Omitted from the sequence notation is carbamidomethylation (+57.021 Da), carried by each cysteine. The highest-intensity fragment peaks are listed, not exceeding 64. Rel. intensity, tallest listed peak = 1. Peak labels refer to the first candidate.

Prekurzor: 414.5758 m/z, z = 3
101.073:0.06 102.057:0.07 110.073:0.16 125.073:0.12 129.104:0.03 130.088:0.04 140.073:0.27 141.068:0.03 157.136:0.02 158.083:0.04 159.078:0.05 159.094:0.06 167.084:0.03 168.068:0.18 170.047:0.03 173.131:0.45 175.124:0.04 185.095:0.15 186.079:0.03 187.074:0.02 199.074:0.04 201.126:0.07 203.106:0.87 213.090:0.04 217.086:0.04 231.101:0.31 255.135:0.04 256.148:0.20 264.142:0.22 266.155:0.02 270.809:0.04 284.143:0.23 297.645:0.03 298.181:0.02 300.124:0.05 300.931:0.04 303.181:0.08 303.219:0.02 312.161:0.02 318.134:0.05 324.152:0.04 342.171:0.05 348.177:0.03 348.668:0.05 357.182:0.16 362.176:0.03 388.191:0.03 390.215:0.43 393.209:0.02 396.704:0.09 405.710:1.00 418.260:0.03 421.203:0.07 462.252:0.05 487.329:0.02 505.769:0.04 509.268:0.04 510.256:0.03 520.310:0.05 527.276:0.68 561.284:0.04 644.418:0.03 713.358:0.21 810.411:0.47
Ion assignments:
* 203.106 = b2
* 185.095 = b2-H2O
* 300.124 = b3-NH3
* 520.310 = y9^2
Top hit: TTNGVLPLDRR
Confidence: tentative
Other candidates: -

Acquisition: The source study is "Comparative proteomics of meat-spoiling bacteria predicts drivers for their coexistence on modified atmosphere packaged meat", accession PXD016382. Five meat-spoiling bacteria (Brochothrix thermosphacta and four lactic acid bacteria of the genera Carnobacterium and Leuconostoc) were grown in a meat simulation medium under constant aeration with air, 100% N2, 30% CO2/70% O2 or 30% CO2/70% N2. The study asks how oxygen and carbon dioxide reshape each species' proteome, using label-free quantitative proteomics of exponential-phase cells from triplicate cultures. Sample conditions: material: bacterial cells; medium: meat simulation medium; time: exponential growth phase. Proteins were cut into peptides with trypsin. Data were collected with HCD fragmentation on Q Exactive HF-X.